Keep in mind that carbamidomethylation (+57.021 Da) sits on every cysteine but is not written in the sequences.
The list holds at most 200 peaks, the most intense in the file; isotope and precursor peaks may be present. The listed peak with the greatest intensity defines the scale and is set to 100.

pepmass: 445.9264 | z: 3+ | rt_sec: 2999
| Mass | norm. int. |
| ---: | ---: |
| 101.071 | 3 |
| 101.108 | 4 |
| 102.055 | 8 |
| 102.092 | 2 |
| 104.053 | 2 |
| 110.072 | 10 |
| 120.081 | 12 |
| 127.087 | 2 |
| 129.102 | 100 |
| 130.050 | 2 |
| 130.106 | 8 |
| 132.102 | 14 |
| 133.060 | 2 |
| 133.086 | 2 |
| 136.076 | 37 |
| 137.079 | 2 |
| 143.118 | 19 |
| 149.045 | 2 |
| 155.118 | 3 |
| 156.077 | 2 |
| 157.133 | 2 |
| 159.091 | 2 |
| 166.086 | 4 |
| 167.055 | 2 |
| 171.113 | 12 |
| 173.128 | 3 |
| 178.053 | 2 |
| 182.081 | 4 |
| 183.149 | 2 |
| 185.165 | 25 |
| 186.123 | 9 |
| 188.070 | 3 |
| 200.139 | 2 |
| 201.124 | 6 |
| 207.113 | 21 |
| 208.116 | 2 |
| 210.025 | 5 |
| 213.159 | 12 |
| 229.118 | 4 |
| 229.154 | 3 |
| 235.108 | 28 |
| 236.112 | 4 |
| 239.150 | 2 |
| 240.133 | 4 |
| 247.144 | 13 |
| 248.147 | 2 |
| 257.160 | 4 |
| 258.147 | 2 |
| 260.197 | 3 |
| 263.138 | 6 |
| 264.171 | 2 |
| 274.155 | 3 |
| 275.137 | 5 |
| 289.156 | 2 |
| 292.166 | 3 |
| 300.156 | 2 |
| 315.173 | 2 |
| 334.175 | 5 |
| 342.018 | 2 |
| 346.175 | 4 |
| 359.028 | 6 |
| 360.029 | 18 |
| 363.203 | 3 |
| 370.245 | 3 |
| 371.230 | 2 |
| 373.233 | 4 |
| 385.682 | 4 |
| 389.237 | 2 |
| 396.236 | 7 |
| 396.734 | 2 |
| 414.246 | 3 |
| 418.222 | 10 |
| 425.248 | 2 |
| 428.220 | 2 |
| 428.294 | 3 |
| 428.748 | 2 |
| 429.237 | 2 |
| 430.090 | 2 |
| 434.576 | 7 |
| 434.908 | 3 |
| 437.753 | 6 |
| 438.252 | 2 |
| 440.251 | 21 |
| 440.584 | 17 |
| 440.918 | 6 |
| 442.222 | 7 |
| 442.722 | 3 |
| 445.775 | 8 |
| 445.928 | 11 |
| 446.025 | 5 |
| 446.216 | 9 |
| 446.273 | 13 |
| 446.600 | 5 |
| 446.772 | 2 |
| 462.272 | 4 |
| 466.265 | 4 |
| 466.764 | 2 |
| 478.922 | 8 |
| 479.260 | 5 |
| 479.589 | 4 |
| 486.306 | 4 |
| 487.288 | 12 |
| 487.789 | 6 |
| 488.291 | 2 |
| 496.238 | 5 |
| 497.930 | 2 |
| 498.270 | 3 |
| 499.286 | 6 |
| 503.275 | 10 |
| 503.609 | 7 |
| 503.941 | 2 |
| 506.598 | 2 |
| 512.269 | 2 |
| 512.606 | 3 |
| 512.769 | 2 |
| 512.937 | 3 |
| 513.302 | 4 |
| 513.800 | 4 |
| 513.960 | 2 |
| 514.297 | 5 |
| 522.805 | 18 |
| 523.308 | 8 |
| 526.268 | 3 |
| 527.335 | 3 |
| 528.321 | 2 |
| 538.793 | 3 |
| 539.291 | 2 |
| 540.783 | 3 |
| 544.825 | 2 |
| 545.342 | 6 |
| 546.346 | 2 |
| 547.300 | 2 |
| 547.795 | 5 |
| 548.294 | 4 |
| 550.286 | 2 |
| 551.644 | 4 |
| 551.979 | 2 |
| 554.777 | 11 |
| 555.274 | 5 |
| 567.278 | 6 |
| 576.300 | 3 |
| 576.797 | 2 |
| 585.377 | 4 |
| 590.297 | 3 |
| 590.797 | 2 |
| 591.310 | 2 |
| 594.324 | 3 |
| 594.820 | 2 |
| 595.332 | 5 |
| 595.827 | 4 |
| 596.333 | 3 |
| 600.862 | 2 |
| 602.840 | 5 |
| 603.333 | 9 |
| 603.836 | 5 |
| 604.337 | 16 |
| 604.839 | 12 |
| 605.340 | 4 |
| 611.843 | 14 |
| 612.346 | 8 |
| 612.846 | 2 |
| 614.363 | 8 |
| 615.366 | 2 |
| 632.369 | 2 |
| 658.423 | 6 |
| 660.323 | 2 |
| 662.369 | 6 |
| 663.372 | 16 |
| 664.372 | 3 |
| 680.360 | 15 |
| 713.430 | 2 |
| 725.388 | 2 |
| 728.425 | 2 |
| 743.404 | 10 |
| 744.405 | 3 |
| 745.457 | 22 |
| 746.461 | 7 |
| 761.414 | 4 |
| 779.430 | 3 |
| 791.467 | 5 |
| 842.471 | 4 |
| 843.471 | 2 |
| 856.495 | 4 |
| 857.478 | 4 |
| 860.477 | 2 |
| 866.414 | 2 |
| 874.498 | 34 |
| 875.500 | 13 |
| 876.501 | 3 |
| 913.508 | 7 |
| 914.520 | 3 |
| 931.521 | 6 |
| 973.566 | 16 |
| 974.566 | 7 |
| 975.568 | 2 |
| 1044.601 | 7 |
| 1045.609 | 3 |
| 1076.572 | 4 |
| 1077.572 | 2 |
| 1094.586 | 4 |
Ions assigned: 132.10 y1 | 260.20 y2 | 389.24 y3 | 545.34 y4 | 658.42 y5 | 745.46 y6 | 373.23 y6^2 | 874.50 y7 | 437.75 y7^2 | 973.57 y8 | 487.29 y8^2 | 1044.60 y9 | 522.81 y9^2 | 604.34 y10^2 | 292.17 b2 | 363.20 b3 | 462.27 b4 | 591.31 b5 | 1076.57 b9 | 538.79 b9^2 | 602.84 b10^2 | 371.23 y3-H2O | 527.34 y4-H2O | 728.43 y6-NH3 | 856.50 y7-H2O | 857.48 y7-NH3 | 428.75 y7-H2O^2 | 429.24 y7-NH3^2 | 513.80 y9-H2O^2 | 514.30 y9-NH3^2 | 595.33 y10-H2O^2 | 274.16 b2-H2O | 275.14 b2-NH3 | 346.18 b3-NH3 | 594.32 b10-NH3^2 | 101.11 a1 | 264.17 a2 | 440.25 prec-NH3^3 | 445.93 prec^3 | 300.16 int AVE | 334.18 int YAV | 396.24 int REK-H2O | 414.25 int REK | 102.06 imm E | 136.08 imm Y | 137.08 imm Y isotope | 438.25 y7^2 isotope | 440.58 prec-NH3^3 isotope | 440.92 prec-NH3^3 2nd isotope | 487.79 y8^2 isotope | 488.29 y8^2 2nd isotope | 523.31 y9^2 isotope | 539.29 b9^2 isotope | 546.35 y4 isotope | 594.82 b10-NH3^2 isotope | 604.84 y10^2 isotope | 605.34 y10^2 2nd isotope | 746.46 y6 isotope | 875.50 y7 isotope | 876.50 y7 2nd isotope | 974.57 y8 isotope | 975.57 y8 2nd isotope | 1045.61 y9 isotope | 1077.57 b9 isotope
Putative IDs:
1. KYAVESIREKL (almost certain, 99%)
PTMs: none; Matched intensity: 36%; Bond coverage: 10 of 10; From protein: Ribosome-releasing factor 2, mitochondrial (GFM2, Q969S9); Protein positions: 205-215; Protein's organism: Homo sapiens; Precursor neutral mass: 1334.757 Da; Order not shown by the fragments: none

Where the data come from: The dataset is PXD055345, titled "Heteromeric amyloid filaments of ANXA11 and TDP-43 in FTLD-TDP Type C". organism=Homo sapiens. Experimental condition: material: prefrontal cortex, sarkosyl-insoluble filament extract; clinical group: FTLD-TDP type C; extract: sarkosyl-insoluble, chymotrypsin digest; fraction: 3. Digestion: chymotrypsin. The spectra come from Q Exactive Plus, and fragmentation was by HCD.